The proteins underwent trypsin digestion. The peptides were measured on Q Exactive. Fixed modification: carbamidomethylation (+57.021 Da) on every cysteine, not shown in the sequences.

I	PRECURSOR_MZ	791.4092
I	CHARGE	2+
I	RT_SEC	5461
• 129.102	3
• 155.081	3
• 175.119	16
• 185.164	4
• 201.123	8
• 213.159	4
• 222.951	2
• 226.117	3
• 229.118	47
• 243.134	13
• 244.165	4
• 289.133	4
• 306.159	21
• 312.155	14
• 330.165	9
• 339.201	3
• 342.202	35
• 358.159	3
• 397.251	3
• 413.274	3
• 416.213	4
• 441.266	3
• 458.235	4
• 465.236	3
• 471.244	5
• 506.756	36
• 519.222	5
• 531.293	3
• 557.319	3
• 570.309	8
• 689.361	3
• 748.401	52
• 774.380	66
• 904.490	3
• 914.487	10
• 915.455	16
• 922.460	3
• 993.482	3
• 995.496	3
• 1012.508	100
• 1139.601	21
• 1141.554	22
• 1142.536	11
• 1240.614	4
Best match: VELVEPPESAAVGER
P(correct): 0.99
Chemical formula: C68H112N18O25
Theoretical neutral mass: 1580.8046 Da
Precursor error: -0.5 ppm
Explained intensity: 56%
Bond coverage: 8 of 14
Residues the ladder does not order: V1-E2, P7-E8, S9-A10, A11-E14
Annotation:
y1	175.119
y5	531.293
y7	689.361
y9	915.455
y9^2	458.235
y10	1012.508
y10^2	506.756
y11	1141.554
y12	1240.614
b2	229.118
b3	342.202
b4	441.266
b5	570.309
a2	201.123
a4	413.274
int LV-CO	185.164
int LV	213.159
int EL	243.134
int ELVE	471.244